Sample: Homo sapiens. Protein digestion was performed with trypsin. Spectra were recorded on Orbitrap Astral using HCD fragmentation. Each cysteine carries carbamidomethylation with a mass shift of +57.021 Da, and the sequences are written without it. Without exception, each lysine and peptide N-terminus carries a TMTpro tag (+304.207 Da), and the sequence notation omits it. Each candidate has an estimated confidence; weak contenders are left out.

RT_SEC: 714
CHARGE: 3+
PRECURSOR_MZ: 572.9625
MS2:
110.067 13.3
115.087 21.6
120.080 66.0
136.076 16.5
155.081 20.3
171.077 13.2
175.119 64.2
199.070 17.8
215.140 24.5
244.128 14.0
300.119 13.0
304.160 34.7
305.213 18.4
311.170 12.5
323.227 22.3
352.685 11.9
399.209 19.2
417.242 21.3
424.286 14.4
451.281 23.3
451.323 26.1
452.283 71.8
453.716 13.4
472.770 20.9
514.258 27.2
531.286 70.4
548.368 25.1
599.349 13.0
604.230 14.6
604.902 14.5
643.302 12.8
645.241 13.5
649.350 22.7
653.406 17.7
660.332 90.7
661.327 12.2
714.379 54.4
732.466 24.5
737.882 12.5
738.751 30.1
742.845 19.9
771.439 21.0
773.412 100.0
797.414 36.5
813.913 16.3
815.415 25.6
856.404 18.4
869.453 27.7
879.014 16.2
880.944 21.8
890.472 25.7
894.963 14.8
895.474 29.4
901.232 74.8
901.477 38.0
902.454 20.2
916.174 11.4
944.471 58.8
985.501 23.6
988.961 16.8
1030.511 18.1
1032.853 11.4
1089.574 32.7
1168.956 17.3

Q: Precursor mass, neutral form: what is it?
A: Using (m/z − 1.00728) × 3, the mass is 1715.866 Da.

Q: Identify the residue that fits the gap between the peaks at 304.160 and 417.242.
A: A gap of 113.082 fits leucine or isoleucine (L/I), residue mass 113.084.

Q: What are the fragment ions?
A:
m/z 773.412: y6
m/z 660.332: y5
m/z 452.283: b1
m/z 531.286: y4
m/z 120.080: F immonium
m/z 175.119: y1
m/z 944.471: b5
m/z 714.379: b3
m/z 797.414: b4-H2O
m/z 304.160: y2
m/z 514.258: y4-NH3
m/z 815.415: b4
m/z 985.501: y8-H2O
m/z 417.242: y3
m/z 902.454: y7
m/z 305.213: cleaved tag
m/z 424.286: a1
m/z 599.349: b2
m/z 643.302: y5-NH3

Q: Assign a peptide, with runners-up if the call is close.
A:
  FFDTELENLER (confidence 99%)

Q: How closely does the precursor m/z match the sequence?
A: Taking 572.9636 as the calculated m/z, the error equals -2.0 ppm.